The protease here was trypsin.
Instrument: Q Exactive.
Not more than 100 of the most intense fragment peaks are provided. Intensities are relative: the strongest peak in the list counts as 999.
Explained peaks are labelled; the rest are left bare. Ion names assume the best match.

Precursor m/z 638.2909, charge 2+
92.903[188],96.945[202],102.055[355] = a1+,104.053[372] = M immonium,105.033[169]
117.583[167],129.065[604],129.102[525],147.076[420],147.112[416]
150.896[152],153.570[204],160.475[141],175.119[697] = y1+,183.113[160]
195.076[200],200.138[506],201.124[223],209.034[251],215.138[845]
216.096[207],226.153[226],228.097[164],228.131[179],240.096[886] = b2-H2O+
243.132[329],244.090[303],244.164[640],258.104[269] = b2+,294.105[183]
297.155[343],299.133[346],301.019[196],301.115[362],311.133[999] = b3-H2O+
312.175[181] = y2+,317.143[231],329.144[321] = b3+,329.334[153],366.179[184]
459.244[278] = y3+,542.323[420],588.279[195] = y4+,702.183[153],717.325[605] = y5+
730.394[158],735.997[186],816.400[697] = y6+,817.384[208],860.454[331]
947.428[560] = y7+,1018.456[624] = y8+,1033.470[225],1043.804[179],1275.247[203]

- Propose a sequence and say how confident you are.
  {"EQAMVEEFHR": "99%"}

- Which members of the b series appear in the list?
  b2 and b3.

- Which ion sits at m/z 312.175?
  m/z 312.175 is due to y2+, that is, the last 2 residues (HR), charge 1+.

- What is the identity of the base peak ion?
  At m/z 311.133: b3-H2O+, corresponding to the first 3 residues (EQA), charge 1+ after loss of water.